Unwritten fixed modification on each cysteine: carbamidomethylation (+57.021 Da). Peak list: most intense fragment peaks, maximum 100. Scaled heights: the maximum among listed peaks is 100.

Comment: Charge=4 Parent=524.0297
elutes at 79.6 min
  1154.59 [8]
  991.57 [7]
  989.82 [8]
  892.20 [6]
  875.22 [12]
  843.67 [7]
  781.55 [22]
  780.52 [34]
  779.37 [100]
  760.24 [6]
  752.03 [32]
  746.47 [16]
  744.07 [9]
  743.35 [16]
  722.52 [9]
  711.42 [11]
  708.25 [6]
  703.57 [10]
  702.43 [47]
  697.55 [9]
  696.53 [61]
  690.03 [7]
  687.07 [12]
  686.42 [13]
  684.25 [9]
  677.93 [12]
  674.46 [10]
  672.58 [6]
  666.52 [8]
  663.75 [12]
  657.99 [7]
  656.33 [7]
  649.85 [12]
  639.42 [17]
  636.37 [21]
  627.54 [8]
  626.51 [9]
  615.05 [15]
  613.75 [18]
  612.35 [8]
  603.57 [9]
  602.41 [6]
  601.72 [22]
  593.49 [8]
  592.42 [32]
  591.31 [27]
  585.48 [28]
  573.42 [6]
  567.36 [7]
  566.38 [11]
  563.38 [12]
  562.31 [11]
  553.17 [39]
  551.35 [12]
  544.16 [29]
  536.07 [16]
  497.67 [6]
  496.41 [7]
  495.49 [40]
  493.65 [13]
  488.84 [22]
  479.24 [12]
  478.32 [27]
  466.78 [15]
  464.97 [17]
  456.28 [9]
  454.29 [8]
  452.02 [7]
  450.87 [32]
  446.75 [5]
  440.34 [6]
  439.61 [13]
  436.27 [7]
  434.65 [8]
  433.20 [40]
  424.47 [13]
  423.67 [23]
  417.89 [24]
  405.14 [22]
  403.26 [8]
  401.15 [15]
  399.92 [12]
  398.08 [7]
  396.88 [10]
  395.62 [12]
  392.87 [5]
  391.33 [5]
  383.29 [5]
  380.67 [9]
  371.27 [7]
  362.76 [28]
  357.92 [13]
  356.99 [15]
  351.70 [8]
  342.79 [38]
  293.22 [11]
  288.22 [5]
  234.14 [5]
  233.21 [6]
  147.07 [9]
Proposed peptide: KIYPTVNCQPLGMISLMK
Reliability: confident
Molecular formula: C93H157N23O25S3
Intensity explained: 39%
Bond coverage: 12 of 17
Protein: Kininogen-1 (KNG1, P01042)
Location: 363-380
Order not shown by the fragments: K1-Y3, P4-V6, L16-M17
Annotation: y1 = 147.07 | b6(2+) = 351.70 | y3 = 391.33 | b3 = 405.14 | y8(2+) = 446.75 | y4 = 478.32 | b8(2+) = 488.84 | y9(2+) = 495.49 | b9(2+) = 553.17 | y5-18 = 573.42 | y5 = 591.31 | b10-18(2+) = 592.42 | b10(2+) = 601.72 | y11(2+) = 639.42 | b11(2+) = 657.99 | b12(2+) = 686.42 | y12(2+) = 696.53 | b6 = 702.43 | b6 iso1 = 703.57 | y6 = 722.52 | b13(2+) = 752.03 | y7 = 779.37 | y7 iso1 = 780.52

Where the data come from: Source organism: Homo sapiens. Conditions of this sample: material: blood plasma, immunodepleted of 14 abundant proteins. The digestion used trypsin. Instrument: LTQ Orbitrap Elite (fragmentation by CID). Expect fragment mass errors of up to 0.5 m/z.